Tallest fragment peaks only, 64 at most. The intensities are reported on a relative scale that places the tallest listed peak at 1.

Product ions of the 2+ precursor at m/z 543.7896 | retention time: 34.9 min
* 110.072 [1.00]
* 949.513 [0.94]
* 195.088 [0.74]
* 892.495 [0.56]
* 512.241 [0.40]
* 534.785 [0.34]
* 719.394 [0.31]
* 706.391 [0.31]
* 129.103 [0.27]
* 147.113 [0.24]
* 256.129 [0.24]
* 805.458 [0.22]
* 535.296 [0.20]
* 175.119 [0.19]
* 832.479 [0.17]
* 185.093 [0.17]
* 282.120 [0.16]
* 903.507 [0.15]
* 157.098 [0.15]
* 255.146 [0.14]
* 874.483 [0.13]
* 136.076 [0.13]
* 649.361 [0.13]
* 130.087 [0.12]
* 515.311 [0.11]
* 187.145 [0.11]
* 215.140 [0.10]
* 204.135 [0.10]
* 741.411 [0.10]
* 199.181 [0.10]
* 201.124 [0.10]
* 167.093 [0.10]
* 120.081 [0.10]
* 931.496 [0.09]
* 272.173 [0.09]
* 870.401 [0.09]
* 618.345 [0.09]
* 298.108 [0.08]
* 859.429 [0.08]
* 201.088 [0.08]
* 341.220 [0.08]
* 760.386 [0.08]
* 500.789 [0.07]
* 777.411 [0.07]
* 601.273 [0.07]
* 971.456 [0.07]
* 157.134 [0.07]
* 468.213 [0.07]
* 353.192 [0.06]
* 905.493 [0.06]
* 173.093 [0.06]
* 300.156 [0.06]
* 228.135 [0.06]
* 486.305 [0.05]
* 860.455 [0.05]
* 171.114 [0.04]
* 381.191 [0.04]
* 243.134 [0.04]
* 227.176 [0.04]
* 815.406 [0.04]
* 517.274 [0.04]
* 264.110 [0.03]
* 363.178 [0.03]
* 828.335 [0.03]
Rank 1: HGSVGYLTPR (0.99)
Modifications: none
Chemical formula: C48H75N15O14
Monoisotopic mass: 1085.5618 Da
Mass error: +2.6 ppm
Source protein: Mediator of RNA polymerase II transcription subunit 1 (MED1, Q15648)
Species: Homo sapiens
Neutral mass: 1085.565 Da
Residues the ladder does not order: G5-Y6, L7-T8
Assignments:
110.072,Imm-H
129.103,internal VG-CO
136.076,Imm-Y
157.098,internal VG
167.093,a_2
175.119,y_1
187.145,internal LT-CO
195.088,b_2
215.140,internal LT
255.146,y_2-NH3
264.110,b_3-H2O
272.173,y_2
282.120,b_3
353.192,a_4
363.178,b_4-H2O
381.191,b_4
486.305,y_4
534.785,parent-H2O^2
601.273,b_6
706.391,y_6
805.458,y_7
815.406,b_8
874.483,y_8-H2O
892.495,y_8
931.496,y_9-H2O
949.513,y_9

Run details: Sample from Homo sapiens. How were the ions fragmented? By HCD.